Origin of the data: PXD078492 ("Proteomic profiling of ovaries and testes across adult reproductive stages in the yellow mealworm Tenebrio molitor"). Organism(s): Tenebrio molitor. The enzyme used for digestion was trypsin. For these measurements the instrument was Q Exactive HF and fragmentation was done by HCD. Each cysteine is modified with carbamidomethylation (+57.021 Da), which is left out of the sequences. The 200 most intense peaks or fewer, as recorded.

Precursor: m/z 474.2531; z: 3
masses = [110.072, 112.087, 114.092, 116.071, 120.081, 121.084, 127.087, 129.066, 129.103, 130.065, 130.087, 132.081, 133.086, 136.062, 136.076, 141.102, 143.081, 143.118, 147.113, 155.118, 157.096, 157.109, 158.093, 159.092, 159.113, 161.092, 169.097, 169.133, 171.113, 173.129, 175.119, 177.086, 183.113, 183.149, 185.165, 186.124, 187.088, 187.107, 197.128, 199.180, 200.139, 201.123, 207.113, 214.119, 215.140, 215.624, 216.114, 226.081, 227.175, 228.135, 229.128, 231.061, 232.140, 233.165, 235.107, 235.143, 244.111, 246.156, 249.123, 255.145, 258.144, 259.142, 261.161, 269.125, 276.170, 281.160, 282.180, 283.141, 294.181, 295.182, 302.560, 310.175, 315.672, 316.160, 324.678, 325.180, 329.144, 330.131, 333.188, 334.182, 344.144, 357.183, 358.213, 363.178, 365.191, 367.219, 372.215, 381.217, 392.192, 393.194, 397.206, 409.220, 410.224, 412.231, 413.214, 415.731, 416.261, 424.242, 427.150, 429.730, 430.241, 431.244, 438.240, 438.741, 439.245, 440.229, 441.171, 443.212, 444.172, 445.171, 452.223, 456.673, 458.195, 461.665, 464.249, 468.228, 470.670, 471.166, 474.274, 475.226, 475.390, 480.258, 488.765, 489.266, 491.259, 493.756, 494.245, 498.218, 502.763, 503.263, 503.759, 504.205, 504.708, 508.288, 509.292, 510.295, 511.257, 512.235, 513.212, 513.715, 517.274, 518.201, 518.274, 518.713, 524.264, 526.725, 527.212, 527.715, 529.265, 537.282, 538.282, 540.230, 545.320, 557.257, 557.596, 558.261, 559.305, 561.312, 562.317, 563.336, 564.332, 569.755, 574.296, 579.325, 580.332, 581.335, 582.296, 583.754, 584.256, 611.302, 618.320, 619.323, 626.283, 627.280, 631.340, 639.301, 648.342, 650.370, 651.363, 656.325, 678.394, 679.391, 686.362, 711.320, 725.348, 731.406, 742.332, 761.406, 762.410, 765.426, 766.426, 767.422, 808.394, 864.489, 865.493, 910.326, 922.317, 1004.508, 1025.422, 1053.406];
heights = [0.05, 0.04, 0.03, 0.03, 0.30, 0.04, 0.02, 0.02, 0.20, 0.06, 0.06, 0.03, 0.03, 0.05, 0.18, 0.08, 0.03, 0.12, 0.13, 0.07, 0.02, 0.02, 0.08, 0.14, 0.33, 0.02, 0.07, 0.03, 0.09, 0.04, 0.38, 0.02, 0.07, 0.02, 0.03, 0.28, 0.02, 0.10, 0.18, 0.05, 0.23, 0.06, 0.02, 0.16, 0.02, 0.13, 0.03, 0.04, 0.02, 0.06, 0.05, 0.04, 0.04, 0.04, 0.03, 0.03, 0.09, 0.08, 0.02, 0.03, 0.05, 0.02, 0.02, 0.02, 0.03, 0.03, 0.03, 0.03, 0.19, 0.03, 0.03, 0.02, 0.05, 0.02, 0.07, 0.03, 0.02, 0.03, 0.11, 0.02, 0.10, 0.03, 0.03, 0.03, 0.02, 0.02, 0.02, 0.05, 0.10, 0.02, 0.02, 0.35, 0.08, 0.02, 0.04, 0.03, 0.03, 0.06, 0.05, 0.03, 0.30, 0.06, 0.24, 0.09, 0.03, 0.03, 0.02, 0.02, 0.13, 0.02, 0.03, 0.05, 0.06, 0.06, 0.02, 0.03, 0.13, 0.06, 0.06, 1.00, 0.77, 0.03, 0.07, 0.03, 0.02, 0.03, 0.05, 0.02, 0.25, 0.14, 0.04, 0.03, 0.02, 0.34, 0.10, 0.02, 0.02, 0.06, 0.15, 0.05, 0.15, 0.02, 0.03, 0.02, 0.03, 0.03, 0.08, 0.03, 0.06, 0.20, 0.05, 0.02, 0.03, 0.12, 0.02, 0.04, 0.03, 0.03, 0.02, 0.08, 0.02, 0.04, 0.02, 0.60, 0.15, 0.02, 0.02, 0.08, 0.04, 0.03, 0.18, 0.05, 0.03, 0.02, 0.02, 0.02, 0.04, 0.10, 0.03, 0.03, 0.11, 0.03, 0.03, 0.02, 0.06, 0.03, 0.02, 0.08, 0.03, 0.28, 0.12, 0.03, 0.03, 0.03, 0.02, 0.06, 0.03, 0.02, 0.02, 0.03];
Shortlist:
  NVDDLVSVAVYAR, probability 99%
PTMs: none
Elemental formula: C62H101N17O21
Monoisotopic mass: 1419.7358 Da
Intensity explained: 30%
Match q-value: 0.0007
Stretches of unproven order: N1-V2
Fragment assignments:
112.087,immonium R-NH3
136.076,immonium Y
157.109,y1-H2O
158.093,y1-NH3
175.119,y1
186.124,a2
214.119,b2
229.128,y2-NH3
246.156,y2
258.144,int. SVA
329.144,b3
330.131,int. VDD
344.144,int. DDL
392.192,y3-NH3
393.194,y3-NH3 M+1
409.220,y3
410.224,y3 M+1
424.242,y8-NH3²⁺
427.150,b4-NH3
443.212,int. VDDL
444.172,b4
445.171,b4 M+1
491.259,y4-NH3
508.288,y4
509.292,y4 M+1
510.295,y4 M+2
529.265,a5
540.230,b5-NH3
557.257,b5
558.261,b5 M+1
579.325,y5
580.332,y5 M+1
581.335,y5 M+2
639.301,b6-NH3
656.325,b6
678.394,y6
679.391,y6 M+1
725.348,b7-H2O
765.426,y7
766.426,y7 M+1
767.422,y7 M+2
864.489,y8
865.493,y8 M+1